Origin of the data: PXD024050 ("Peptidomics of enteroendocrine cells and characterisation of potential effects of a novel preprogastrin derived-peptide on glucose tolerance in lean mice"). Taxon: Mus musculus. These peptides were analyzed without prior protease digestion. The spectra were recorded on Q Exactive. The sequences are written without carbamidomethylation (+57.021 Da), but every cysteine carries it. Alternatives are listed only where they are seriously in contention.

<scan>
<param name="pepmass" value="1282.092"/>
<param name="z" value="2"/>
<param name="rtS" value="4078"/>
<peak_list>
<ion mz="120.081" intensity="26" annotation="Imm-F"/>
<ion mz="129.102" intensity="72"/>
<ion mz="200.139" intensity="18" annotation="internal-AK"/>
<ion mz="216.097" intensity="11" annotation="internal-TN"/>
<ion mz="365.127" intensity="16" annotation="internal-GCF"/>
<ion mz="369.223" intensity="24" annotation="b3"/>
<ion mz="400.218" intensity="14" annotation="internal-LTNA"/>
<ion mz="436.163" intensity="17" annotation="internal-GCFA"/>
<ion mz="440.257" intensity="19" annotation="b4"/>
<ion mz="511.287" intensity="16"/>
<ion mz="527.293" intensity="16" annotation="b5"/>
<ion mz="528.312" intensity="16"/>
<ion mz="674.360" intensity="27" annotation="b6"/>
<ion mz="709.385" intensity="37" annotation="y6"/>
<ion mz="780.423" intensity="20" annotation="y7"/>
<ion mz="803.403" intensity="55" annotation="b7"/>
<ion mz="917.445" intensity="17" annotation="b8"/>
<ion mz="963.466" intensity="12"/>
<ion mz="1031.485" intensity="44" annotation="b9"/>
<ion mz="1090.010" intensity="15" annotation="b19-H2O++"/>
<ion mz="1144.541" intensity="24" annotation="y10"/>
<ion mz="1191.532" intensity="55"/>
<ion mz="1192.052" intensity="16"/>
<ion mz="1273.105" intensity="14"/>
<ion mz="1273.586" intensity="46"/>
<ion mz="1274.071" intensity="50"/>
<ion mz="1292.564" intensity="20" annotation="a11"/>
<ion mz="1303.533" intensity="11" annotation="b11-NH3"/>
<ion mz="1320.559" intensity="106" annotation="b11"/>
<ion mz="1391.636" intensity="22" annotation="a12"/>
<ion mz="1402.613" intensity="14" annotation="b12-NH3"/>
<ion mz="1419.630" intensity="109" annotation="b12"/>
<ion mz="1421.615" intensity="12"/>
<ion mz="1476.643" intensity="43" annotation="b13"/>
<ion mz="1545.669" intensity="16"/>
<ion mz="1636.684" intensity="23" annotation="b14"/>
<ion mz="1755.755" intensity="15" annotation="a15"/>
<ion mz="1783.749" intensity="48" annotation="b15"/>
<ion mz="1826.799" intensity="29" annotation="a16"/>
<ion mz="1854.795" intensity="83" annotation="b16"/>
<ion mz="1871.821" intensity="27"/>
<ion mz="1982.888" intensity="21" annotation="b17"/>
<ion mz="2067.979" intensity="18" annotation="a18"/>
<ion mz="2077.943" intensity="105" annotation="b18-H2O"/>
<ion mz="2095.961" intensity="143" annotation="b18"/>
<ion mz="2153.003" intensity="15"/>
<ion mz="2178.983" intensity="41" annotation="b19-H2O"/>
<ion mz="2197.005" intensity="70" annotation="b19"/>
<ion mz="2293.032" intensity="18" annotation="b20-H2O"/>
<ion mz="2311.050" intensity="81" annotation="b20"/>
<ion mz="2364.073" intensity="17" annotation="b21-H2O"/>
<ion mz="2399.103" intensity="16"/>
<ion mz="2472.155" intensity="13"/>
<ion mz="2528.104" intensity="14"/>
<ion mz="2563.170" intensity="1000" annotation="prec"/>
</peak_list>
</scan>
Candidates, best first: {"(+42.01)-AVRASFENNCEVGCFAKLTNAY": 0.99}
PTMs: acetylation on the N-terminus | Monoisotopic mass: 2562.1631 Da | Backbone bonds with an ion: 17 of 21 | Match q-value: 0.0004 | Measured neutral mass: 2562.169 Da